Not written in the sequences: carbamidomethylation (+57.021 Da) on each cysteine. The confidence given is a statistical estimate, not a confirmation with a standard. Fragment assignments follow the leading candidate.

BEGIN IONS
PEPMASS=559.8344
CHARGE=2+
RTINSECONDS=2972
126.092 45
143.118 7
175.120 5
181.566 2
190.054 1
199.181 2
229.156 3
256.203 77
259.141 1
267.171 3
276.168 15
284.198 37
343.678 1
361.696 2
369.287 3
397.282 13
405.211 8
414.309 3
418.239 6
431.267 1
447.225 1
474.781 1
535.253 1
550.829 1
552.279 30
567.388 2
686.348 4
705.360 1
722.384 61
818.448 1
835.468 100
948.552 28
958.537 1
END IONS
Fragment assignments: 175.120 (y1 +R), 276.168 (y2 +T), 405.211 (y3 +E), 552.279 (y4 +F), 722.384 (y5 +K(+42.01)), 361.696 (y5^2+), 835.468 (y6 +I), 418.239 (y6^2+), 948.552 (y7 +L), 474.781 (y7^2+), 284.198 (b2 +K(+42.01)L), 397.282 (b3 +I), 567.388 (b4 +K(+42.01)), 259.141 (y2-NH3), 535.253 (y4-NH3), 705.360 (y5-NH3), 818.448 (y6-NH3), 267.171 (b2-NH3), 143.118 (a1), 256.203 (a2), 369.287 (a3), 550.829 (precursor-H2O^2+), 431.267 (int. IK(+42.01)F), 447.225 (int. K(+42.01)FE), 126.092 (Imm-K(ac)-NH3)
Top candidate: K(+42.01)LIK(+42.01)FETR
Probability: 90%
Chemical formula: C52H87N13O14
Error: +4.2 ppm
Matched intensity: 96%
Cleavages seen: 7 of 7
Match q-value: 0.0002
Protein: Fatty acid synthase subunit beta (FAS1, P07149)
Protein positions: 1636-1643
Taxon: Saccharomyces cerevisiae
Measured neutral mass: 1117.654 Da

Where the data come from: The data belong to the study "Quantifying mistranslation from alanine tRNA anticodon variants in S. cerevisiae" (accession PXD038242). The sample was taken from Saccharomyces cerevisiae. Experimental condition: material: cells; medium: medium lacking leucine and uracil. Proteolytic enzyme: trypsin. Acquisition: HCD on Orbitrap Eclipse.